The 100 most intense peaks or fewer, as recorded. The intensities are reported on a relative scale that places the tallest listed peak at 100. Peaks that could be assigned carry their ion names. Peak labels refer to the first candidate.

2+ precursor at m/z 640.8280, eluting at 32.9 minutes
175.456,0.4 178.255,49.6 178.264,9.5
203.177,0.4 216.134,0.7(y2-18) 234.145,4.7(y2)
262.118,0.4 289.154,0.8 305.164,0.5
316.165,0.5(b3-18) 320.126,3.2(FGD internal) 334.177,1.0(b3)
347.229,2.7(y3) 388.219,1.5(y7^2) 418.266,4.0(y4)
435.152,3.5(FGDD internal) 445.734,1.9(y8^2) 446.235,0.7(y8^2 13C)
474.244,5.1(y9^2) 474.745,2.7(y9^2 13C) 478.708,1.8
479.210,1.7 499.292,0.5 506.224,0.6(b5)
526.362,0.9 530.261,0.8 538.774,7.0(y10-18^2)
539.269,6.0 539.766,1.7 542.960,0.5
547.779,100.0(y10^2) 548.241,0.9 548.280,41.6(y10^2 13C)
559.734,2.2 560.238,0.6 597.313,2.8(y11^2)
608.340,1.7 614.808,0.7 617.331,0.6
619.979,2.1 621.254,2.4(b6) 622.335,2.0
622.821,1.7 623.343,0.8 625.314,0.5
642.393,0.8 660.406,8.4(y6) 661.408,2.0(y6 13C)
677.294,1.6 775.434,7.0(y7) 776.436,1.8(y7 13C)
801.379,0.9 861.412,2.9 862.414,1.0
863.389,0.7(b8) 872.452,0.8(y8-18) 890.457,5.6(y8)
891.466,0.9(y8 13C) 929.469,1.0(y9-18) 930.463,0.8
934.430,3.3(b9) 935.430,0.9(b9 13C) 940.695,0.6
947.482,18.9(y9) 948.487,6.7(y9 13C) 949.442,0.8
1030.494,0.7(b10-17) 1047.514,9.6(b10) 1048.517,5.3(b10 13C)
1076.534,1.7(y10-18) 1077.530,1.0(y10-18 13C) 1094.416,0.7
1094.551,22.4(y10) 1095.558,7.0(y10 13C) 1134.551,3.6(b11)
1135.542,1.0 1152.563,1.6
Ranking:
- SVFGDDNKALSK 99%
Mods: none; Chemical formula: C55H89N15O20; Calculated monoisotopic mass: 1279.6408 Da; Precursor mass error: +0.5 ppm; Backbone bonds with an ion: 10 of 11; Protein's organism: Homo sapiens

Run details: The sample is from Homo sapiens. Conditions of this sample: material: brain tumor tissue; clinical group: medulloblastoma; extract: HLA class I immunoprecipitation (W6/32). Protease: none. For these measurements the instrument was Orbitrap Fusion Lumos and fragmentation was done by CID.